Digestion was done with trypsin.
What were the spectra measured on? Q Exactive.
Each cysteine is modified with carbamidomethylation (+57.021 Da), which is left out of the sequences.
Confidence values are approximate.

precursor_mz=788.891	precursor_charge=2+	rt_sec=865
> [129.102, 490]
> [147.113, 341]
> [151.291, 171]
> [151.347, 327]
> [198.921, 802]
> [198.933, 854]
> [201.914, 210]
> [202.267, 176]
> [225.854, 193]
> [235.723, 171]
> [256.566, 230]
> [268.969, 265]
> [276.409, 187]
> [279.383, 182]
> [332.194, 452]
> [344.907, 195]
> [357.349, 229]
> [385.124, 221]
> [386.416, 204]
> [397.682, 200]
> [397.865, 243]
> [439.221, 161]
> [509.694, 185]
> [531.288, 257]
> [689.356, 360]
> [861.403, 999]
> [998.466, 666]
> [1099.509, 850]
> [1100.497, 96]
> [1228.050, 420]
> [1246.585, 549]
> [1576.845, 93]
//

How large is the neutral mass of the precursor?
1575.767 Da, the result of (m/z minus 1.00728) times 2.

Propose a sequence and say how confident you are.
1) KTTFTHGDSAAQGQK, 99%

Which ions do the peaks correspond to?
{"861.403": "y9", "1099.509": "y11", "998.466": "y10", "1246.585": "y12", "129.102": "y1-H2O", "332.194": "y3", "689.356": "y7", "147.113": "y1", "531.288": "y5", "1100.497": "b11-NH3"}

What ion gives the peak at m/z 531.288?
The signal at m/z 531.288 corresponds to y5, namely the last 5 residues (AQGQK), charge 1+.

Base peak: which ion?
The peak at m/z 861.403 belongs to y9, i.e. the last 9 residues (GDSAAQGQK), charge 1+.

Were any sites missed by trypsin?
1; cleavage was missed after K1.

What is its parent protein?
Methyl-accepting chemotaxis protein signaling domain protein (TPHV1_220005, A0A0B7GYZ0, Treponema phagedenis), residues 339 to 353; it is shared, with other genes numbering 1.